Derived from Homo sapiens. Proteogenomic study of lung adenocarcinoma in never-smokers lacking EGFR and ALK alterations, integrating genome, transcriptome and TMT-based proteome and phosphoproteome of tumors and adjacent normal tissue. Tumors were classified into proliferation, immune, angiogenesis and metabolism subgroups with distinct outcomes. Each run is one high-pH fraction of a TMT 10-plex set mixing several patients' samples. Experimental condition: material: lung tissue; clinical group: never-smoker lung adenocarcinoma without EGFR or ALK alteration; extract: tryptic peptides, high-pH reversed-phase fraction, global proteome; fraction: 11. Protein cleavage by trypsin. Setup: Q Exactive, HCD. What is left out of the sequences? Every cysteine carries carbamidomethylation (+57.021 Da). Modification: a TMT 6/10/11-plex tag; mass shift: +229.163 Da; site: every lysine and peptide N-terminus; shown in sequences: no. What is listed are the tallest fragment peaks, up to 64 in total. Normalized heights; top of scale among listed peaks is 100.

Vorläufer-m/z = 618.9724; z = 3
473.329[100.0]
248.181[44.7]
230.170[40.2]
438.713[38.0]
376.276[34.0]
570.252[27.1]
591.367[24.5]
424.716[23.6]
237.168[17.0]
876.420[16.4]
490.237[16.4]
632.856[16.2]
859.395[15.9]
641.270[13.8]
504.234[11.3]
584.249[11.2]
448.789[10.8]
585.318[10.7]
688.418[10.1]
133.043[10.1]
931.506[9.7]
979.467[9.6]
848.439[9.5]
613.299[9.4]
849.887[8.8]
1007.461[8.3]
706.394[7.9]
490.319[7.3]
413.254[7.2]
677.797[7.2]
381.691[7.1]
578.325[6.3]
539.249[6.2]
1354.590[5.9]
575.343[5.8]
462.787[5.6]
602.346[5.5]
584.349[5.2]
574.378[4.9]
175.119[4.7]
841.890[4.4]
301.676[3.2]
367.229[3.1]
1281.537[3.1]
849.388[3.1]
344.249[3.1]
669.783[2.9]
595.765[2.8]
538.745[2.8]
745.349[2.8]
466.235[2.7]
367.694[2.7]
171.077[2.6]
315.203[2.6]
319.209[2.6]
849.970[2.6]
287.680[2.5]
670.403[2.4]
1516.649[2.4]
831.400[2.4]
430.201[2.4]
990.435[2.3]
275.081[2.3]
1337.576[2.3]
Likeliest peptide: RSECNMCNTPK
Assignment confidence: 99%
Modifications: only the fixed ones
Formula: C68[13C]8H129N21[15N]2O24S3
Calculated monoisotopic mass: 1853.8952 Da
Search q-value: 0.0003
Source protein: Zinc finger Ran-binding domain-containing protein 2 (ZRANB2, O95218)
Species: Homo sapiens
Ion assignments: 133.043 [imm(C(cam))], 230.170 [tag ion], 237.168 [y2(2+)], 275.081 [int(CN)], 301.676 [b3(2+)], 376.276 [y1], 381.691 [b4(2+)], 430.201 [b5-NH3(2+)], 438.713 [b5(2+)], 473.329 [y2], 504.234 [b6(2+)], 574.378 [y3], 584.249 [b7(2+)], 585.318 [b3-NH3], 602.346 [b3], 613.299 [precursor-NH3(3+)], 641.270 [b8(2+)], 670.403 [y4-H2O], 688.418 [y4], 745.349 [b4-NH3], 859.395 [b5-NH3], 876.420 [b5], 979.467 [a6], 990.435 [b6-NH3], 1007.461 [b6], 1281.537 [b8]